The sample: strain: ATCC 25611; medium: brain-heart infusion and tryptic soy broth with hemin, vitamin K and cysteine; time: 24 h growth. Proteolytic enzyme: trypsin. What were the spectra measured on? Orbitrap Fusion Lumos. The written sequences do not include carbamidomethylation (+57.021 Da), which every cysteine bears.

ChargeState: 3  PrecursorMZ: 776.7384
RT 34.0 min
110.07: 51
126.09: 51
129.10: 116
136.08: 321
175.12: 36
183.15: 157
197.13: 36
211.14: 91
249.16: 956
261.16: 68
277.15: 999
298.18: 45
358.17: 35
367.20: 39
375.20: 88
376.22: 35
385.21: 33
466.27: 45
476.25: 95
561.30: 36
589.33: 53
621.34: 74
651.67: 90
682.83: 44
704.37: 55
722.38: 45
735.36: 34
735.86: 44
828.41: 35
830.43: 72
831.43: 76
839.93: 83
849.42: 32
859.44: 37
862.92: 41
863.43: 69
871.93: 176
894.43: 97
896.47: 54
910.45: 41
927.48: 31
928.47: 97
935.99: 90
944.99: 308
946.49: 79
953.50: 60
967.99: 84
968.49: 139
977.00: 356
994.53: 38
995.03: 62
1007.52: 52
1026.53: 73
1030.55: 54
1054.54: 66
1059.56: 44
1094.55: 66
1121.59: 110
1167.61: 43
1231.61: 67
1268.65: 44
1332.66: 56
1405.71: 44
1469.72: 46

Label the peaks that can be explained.
110.07 -> immonium H, 129.10 -> y1-H2O, 136.08 -> immonium Y, 183.15 -> internal-PL-CO, 197.13 -> internal-VP, 211.14 -> internal-PL, 249.16 -> a2, 261.16 -> y2, 277.15 -> b2, 298.18 -> internal-PLS, 358.17 -> y3-NH3, 375.20 -> y3, 376.22 -> b3, 385.21 -> internal-PLSS, 476.25 -> y4, 589.33 -> y5, 621.34 -> internal-PLSSVH, 651.67 -> y18^3, 722.38 -> y20^3, 735.36 -> y13^2, 735.86 -> y13^2 iso1, 828.41 -> y15^2, 830.43 -> y8-CH4SO, 839.93 -> y16-CH4SO^2, 862.92 -> y16-H2O^2, 863.43 -> y16-H2O^2 iso1, 871.93 -> y16^2, 894.43 -> y8, 896.47 -> y17-CH4SO^2, 928.47 -> y17^2, 944.99 -> y18-CH4SO^2, 967.99 -> y18-H2O^2, 968.49 -> y18-H2O^2 iso1, 977.00 -> y18^2, 994.53 -> y19-CH4SO^2, 995.03 -> y19-CH4SO^2 iso1, 1007.52 -> y9, 1026.53 -> y19^2, 1030.55 -> y10-CH4SO, 1094.55 -> y10, 1167.61 -> y11-CH4SO, 1231.61 -> y11, 1268.65 -> y12-CH4SO, 1332.66 -> y12, 1405.71 -> y13-CH4SO, 1469.72 -> y13

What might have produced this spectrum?
YLVPLSSVHTHSIGTM[Oxidation]LTNNK (prob. 99%)